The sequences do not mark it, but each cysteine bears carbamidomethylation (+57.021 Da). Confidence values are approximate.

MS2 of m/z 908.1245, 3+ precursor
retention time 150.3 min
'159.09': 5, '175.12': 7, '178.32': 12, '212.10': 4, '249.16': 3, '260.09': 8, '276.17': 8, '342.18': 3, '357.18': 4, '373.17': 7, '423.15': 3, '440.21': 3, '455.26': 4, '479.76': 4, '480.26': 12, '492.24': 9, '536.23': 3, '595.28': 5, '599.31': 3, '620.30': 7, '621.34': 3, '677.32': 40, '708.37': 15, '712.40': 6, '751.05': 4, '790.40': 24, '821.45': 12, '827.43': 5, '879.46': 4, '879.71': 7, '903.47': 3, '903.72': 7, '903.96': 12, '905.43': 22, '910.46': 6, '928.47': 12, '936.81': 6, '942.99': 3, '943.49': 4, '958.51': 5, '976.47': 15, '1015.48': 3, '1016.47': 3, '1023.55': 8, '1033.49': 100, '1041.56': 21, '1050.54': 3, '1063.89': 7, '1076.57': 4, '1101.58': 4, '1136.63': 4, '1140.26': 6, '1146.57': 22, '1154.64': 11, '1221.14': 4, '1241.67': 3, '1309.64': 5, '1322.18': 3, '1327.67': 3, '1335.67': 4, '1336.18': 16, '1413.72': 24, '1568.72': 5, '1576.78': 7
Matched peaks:
  175.12 y1
  276.17 y2
  492.24 y4
  620.30 y5
  677.32 y6
  790.40 y7
  905.43 y8
  976.47 y9
  1033.49 y10
  1146.57 y11
  1309.64 y12
  1568.72 y15
  455.26 b6
  599.31 b8
  712.40 b9
  827.43 b10
  928.47 b11
  1041.56 b12
  1154.64 b13
  1241.67 b14
  1413.72 b16
  1576.78 b17
  1015.48 y10-H2O
  1016.47 y10-NH3
  910.46 b11-H2O
  1023.55 b12-H2O
  1136.63 b13-H2O
  260.09 internal-SGD
  357.18 internal-IGAD
  373.17 internal-SGID
  423.15 internal-SGDY
Top hit: IGAGGVSGIDTLLSGDYIGADIGQSETR - 0.99
Modified residues: none; Explained intensity: 68%; Bond coverage: 19 of 27

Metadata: Recorded for this sample: organism: Homo sapiens; method: Orbitrap Fusion Lumos, trypsin digest, EThcD. Proteins were digested with trypsin. Precursors were fragmented using HCD.